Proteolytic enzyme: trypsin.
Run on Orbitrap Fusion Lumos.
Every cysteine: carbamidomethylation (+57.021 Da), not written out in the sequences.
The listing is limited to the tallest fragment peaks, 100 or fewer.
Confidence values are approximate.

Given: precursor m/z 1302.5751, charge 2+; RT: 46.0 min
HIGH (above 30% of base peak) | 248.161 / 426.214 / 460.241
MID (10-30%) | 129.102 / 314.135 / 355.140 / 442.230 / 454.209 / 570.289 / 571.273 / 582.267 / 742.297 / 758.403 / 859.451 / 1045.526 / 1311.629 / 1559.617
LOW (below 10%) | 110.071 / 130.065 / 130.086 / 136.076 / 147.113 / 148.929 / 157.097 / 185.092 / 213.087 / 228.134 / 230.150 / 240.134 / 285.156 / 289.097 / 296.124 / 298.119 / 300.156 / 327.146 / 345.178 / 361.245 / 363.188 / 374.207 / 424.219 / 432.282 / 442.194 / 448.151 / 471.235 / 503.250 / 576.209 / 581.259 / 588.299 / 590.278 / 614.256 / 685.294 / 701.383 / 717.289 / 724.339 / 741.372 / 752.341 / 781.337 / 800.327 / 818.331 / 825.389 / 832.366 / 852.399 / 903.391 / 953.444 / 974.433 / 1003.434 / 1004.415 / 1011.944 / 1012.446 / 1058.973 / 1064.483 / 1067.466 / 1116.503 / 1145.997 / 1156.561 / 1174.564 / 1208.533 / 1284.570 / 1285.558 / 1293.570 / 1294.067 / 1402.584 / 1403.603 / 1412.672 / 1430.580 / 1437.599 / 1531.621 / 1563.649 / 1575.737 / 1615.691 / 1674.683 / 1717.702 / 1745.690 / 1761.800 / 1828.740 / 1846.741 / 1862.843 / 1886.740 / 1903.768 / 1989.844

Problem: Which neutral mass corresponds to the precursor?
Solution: The expression (m/z − 1.00728) × 2 evaluates to 2603.136 Da.

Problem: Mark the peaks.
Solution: [(110.071, "immonium H"), (129.102, "y1-18"), (130.086, "y1-17"), (136.076, "immonium Y"), (147.113, "y1"), (157.097, "internal-GV"), (185.092, "internal-PD-28"), (213.087, "internal-PD"), (228.134, "internal-VQ"), (230.150, "y2-18"), (248.161, "y2"), (285.156, "internal-GVQ"), (289.097, "internal-QC"), (296.124, "internal-PDT-18"), (298.119, "b2"), (314.135, "internal-PDT"), (327.146, "a3"), (345.178, "y3-18"), (355.140, "b3"), (363.188, "y3"), (426.214, "a4"), (442.194, "internal-QPDT"), (442.230, "y4-18"), (448.151, "internal-CTGE"), (454.209, "b4"), (460.241, "y4"), (471.235, "internal-WGVQ"), (570.289, "y5-18"), (571.273, "y5-17"), (582.267, "b5"), (588.299, "y5"), (701.383, "y6"), (741.372, "y7-17"), (742.297, "b6"), (758.403, "y7"), (859.451, "y8"), (1003.434, "y17-17^2"), (1011.944, "y17^2"), (1012.446, "y17^2 isotope"), (1045.526, "y9"), (1067.466, "y18-17^2"), (1116.503, "y19-18^2"), (1156.561, "y10-18"), (1174.564, "y10"), (1293.570, "p-18^2"), (1294.067, "p-17^2"), (1311.629, "y11"), (1402.584, "a12"), (1412.672, "y12"), (1430.580, "b12"), (1531.621, "a13"), (1559.617, "b13"), (1575.737, "y13"), (1717.702, "a14"), (1745.690, "b14"), (1761.800, "y15"), (1828.740, "b15-18"), (1846.741, "b15"), (1862.843, "y16"), (1886.740, "b16-17"), (1903.768, "b16")]

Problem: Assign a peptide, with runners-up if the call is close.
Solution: [Gln->pyro-Glu]-QWGVQCTGEYTHEWTGLQPDTK (99%)

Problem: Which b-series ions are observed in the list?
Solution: b2, b3, b4, b5, b6, b12, b13, b14, b15 and b16.

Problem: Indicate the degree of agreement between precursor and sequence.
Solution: The calculated value is m/z 1302.5766, and the resulting error is -1.2 ppm.

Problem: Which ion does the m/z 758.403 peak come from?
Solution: mz=758.403; ion=y7; description=the last 7 residues (GLQPDTK), charge 1+

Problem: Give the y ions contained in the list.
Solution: y1, y2, y3, y4, y5, y6, y7, y8, y9, y10, y11, y12, y13, y15, y16 and y17.